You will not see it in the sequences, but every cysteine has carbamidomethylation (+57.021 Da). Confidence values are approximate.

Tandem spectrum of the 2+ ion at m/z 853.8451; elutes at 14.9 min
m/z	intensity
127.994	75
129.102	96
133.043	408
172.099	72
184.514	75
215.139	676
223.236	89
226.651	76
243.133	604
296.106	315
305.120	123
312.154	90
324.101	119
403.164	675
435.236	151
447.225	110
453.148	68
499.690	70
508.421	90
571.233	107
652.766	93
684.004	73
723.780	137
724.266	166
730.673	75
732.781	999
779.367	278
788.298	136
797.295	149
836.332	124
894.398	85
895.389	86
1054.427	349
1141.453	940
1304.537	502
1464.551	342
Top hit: LECYSCDNETCKK (near certain)
Chemical formula: C67H107N19O27S3 | Theoretical neutral mass: 1705.6746 Da | Intensity explained: 85% | Bonds covered: 8 of 12 | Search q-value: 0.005 | Source protein: Protein quiver (PSYICH_LOCUS7577, A0A9P0CNE8) | Organism: Psylliodes chrysocephalus | Precursor neutral mass: 1705.676 Da | Residues whose order the peaks leave open: N8-T10, C11-K13
Marked peaks:
129.102	y1-H2O
133.043	immonium C(cam)
215.139	a2
243.133	b2
296.106	int. CY-CO
324.101	int. CY
403.164	b3
435.236	y3
571.233	y9²⁺
652.766	y10²⁺
723.780	y11-H2O²⁺
724.266	y11-NH3²⁺
732.781	y11²⁺
779.367	y6
788.298	y12-H2O²⁺
797.295	y12²⁺
894.398	y7
1054.427	y8
1141.453	y9
1304.537	y10
1464.551	y11

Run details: The sample was obtained from Psylliodes chrysocephalus. Sample details: material: whole body, adult females (pool of 4). Digested with trypsin. Fragmentation was carried out by HCD, with Q Exactive as the instrument.